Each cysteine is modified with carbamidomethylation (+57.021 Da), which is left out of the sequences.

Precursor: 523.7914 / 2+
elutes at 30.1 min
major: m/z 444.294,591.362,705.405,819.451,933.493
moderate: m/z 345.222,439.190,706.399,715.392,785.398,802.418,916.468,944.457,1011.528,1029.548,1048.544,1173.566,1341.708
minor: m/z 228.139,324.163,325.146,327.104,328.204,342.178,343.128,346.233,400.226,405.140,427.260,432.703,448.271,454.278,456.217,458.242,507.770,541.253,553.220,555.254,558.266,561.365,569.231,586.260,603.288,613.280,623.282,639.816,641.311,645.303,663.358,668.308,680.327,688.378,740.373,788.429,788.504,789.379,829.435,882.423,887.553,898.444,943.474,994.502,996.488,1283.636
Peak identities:
345.222  y3
444.294  y4
591.362  y5
705.405  y6
819.451  y7
933.493  y8
342.178  b3
456.217  b4
603.288  b5
688.378  y6-NH3
802.418  y7-NH3
916.468  y8-NH3
324.163  b3-H2O
325.146  b3-NH3
439.190  b4-NH3
586.260  b5-NH3
Candidate: LNNNFVGLR
Confidence: high, 99%
Not ruled out: none in contention
Modified residues: none; Elemental formula: C46H75N15O13; Calculated mass: 1045.5669 Da; Error: +1.3 ppm; Matched intensity: 55%; Termini: one end was not made by the enzyme

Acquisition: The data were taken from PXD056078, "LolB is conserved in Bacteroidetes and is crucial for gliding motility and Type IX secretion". Derived from Flavobacterium johnsoniae. Peptides were generated by digestion with trypsin. MS/MS acquired on timsTOF Pro.